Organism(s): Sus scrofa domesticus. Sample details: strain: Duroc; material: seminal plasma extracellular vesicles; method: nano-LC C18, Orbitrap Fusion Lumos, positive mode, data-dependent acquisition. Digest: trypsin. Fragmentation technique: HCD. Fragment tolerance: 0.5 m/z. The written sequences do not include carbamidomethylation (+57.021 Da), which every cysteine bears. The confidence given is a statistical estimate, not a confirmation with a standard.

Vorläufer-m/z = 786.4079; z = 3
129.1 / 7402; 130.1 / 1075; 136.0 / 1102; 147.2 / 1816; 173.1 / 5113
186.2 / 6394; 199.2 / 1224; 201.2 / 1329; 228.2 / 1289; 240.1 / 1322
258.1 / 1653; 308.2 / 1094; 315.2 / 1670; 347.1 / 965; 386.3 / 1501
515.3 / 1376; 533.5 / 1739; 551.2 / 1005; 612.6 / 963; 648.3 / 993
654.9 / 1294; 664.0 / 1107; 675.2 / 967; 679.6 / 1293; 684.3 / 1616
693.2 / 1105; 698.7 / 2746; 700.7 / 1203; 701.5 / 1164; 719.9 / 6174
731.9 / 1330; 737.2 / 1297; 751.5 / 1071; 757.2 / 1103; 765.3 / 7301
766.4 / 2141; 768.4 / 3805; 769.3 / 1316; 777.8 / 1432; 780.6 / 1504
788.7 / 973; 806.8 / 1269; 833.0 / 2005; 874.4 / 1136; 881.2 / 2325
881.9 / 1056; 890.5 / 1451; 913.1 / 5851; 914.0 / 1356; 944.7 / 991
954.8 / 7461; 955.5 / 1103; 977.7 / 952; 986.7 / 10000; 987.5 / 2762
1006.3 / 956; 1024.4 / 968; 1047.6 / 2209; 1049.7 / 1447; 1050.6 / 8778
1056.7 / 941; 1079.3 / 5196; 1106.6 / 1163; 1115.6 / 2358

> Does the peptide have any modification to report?
Yes, this peptide has oxidation on M19.

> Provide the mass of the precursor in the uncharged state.
The calculation (m/z − 1.00728) × 3 returns 2356.202 Da.

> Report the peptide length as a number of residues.
It contains 22 residues.

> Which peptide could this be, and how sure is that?
SLGKFCEGLSILNRGSSGM(+15.99)TVK
Match confidence: confident, 99%

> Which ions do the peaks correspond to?
- 147.2: y1
- 551.2: y5
- 768.4: y15(2+)
- 833.0: y16(2+)
- 913.1: y17(2+)
- 986.7: y18(2+)
- 1050.6: y19(2+)
- 1079.3: y20(2+)
- 719.9: y20(3+)
- 201.2: b2
- 258.1: b3
- 386.3: b4
- 788.7: b14(2+)
- 1006.3: b19(2+)
- 1056.7: b20(2+)
- 129.1: y1-H2O
- 228.2: y2-H2O
- 240.1: b3-H2O
- 515.3: b5-H2O
- 1047.6: b20-H2O(2+)
- 173.1: a2
- 347.1: y3 or b6(2+)
- 533.5: b5 or y5-H2O
- 780.6: precursor-H2O(3+)

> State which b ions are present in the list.
b2, b3, b4, b14, b19 and b20.

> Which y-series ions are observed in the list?
y1, y5, y15, y16, y17, y18, y19 and y20.